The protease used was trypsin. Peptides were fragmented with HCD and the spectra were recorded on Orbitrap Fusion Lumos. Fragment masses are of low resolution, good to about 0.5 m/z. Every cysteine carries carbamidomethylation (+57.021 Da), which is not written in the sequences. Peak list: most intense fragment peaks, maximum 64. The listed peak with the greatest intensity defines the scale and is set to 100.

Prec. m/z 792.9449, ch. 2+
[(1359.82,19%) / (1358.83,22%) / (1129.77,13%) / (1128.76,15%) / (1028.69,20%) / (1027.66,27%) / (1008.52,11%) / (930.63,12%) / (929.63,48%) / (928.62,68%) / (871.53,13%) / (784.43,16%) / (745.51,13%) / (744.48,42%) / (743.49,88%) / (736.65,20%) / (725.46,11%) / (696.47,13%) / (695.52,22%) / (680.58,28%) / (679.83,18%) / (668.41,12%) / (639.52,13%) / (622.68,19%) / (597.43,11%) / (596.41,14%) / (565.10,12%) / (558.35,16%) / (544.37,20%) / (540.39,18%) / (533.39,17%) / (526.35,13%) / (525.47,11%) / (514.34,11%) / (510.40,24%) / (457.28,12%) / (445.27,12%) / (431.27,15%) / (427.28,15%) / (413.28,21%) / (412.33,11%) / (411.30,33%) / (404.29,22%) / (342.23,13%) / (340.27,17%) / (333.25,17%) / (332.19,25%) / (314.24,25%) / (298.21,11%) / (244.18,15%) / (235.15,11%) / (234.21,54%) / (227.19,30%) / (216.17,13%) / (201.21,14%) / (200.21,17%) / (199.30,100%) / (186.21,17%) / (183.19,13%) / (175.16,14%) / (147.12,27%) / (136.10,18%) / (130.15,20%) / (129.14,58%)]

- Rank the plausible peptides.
  LIDDTVGKPIEAVSK
Match confidence: 0.99

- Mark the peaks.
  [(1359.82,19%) y13 iso1 / (1358.83,22%) y13 / (1129.77,13%) y11 iso1 / (1128.76,15%) y11 / (1028.69,20%) y10 iso1 / (1027.66,27%) y10 / (1008.52,11%) ? / (930.63,12%) ? / (929.63,48%) y9 iso1 / (928.62,68%) y9 / (871.53,13%) y8 / (784.43,16%) ? / (745.51,13%) ? / (744.48,42%) y7 iso1 / (743.49,88%) y7 / (736.65,20%) y14 2+ / (725.46,11%) y7-H2O / (696.47,13%) ? / (695.52,22%) ? / (680.58,28%) ? / (679.83,18%) y13 2+ / (668.41,12%) ? / (639.52,13%) ? / (622.68,19%) y12 2+ / (597.43,11%) ? / (596.41,14%) ? / (565.10,12%) y11 2+ / (558.35,16%) b5 / (544.37,20%) ? / (540.39,18%) b5-H2O / (533.39,17%) y5 / (526.35,13%) ? / (525.47,11%) ? / (514.34,11%) y10 2+ / (510.40,24%) ? / (457.28,12%) b4 / (445.27,12%) ? / (431.27,15%) ? / (427.28,15%) ? / (413.28,21%) ? / (412.33,11%) ? / (411.30,33%) ? / (404.29,22%) y4 / (342.23,13%) b3 / (340.27,17%) ? / (333.25,17%) y3 / (332.19,25%) ? / (314.24,25%) a3 / (298.21,11%) ? / (244.18,15%) ? / (235.15,11%) ? / (234.21,54%) y2 / (227.19,30%) b2 / (216.17,13%) y2-H2O / (201.21,14%) ? / (200.21,17%) ? / (199.30,100%) a2 / (186.21,17%) ? / (183.19,13%) ? / (175.16,14%) ? / (147.12,27%) y1 / (136.10,18%) ? / (130.15,20%) ? / (129.14,58%) y1-H2O]